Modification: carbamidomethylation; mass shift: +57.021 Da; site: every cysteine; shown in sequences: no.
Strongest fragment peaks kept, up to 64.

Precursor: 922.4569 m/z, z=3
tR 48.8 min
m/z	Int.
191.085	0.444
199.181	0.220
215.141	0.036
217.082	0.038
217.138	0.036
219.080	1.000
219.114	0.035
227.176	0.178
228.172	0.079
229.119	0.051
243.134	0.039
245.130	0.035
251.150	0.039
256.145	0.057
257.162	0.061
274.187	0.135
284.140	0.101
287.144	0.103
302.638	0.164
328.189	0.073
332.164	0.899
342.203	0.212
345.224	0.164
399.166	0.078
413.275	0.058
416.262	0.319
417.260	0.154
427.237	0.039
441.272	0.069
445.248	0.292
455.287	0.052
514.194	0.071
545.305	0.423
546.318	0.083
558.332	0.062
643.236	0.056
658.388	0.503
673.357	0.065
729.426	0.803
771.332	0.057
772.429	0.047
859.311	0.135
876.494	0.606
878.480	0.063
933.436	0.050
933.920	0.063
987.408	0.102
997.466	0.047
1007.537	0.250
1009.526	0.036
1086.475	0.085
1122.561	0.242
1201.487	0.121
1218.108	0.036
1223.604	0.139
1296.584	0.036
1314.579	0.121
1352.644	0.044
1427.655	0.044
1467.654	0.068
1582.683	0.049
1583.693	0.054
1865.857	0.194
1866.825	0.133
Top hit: SMIILDVKPWDDETDMFALEAAVR 0.99
Bond coverage: 17 of 23
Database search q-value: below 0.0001
Protein match: Elongation factor 1 beta (EmuJ_000954000, A0A068YBB9)
Protein positions: 135-158
Residues whose order the peaks leave open: S1-M2, K8-D12, V23-R24
Interpreted peaks: 191.085 a2, 199.181 internal-II-CO, 215.141 internal-LE-CO, 217.082 internal-TD, 217.138 internal-MI-CO, 219.080 b2, 219.114 internal-FA, 227.176 internal-II, 228.172 internal-VK, 229.119 internal-LD, 243.134 internal-LE, 245.130 internal-MI, 256.145 internal-PW-CO, 257.162 y2-NH3, 274.187 y2, 284.140 internal-PW, 328.189 internal-LDV, 332.164 b3, 342.203 internal-ILD, 345.224 y3, 399.166 internal-PWD, 416.262 y4, 427.237 b4-H2O, 441.272 internal-ILDV, 445.248 b4, 455.287 internal-IILD, 514.194 internal-PWDD, 545.305 y5, 558.332 b5, 643.236 internal-PWDDE, 658.388 y6, 673.357 b6, 729.426 y7, 772.429 b7, 876.494 y8, 997.466 y17++, 1007.537 y9, 1122.561 y10, 1223.604 y11, 1352.644 y12

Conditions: The biological material was derived from Echinococcus multilocularis. Protease for the digest: trypsin. The technique used to fragment the peptides was HCD.